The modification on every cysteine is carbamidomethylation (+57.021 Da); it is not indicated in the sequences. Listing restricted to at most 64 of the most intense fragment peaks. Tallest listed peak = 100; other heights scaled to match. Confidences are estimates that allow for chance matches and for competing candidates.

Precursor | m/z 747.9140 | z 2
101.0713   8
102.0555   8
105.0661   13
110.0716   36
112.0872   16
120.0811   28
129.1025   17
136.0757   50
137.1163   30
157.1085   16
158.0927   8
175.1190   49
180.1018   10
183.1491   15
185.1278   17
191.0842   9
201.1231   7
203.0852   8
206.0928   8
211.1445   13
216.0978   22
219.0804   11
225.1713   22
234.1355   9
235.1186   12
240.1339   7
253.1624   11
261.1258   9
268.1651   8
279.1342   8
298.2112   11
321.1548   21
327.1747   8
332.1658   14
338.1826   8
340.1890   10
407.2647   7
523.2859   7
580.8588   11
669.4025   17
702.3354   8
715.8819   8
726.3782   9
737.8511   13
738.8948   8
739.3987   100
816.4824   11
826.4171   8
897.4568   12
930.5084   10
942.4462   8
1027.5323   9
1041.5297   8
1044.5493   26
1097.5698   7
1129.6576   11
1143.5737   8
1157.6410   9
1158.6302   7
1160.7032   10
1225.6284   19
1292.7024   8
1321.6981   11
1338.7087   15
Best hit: RLGASLAFNNIYR
P(correct): 99%
Chemical formula: C67H107N21O18; Monoisotopic mass: 1493.8103 Da; Error: +2.1 ppm; Explained intensity: 55%; Backbone bonds with an ion: 10 of 12; Organism: Homo sapiens; Residues whose order the peaks leave open: G3-A4, S5-L6
Peak labels: 739.3987 [parent-NH3²⁺], 136.0757 [Imm-Y], 175.1190 [y1], 120.0811 [Imm-F], 1044.5493 [b10], 216.0978 [internal GAS], 321.1548 [y2-NH3], 1225.6284 [y11], 669.4025 [b7], 185.1278 [internal LA], 112.0872 [Imm-R-NH3], 157.1085 [y1-H2O], 1338.7087 [y12], 897.4568 [y7], 816.4824 [b8], 1321.6981 [y12-NH3], 253.1624 [b2-NH3], 930.5084 [b9], 1157.6410 [b11], 1027.5323 [b10-NH3], 158.0927 [y1-NH3], 826.4171 [y6], 738.8948 [parent-H2O²⁺], 338.1826 [y2], 201.1231 [internal SL], 1097.5698 [y9]

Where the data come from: The sample analysed here came from Homo sapiens. The study seeks nuclear proteins that bind specifically to nucleosomes carrying H2A lysine 119 monoubiquitination. Immobilised unmodified H2A or H2AK119ub1 mononucleosomes were incubated with SILAC light or heavy 293T nuclear extracts, and the pull-downs were combined and analysed in forward and label-swapped reverse experiments, each in duplicate. Protease used: trypsin. Data were collected with HCD fragmentation on Q Exactive.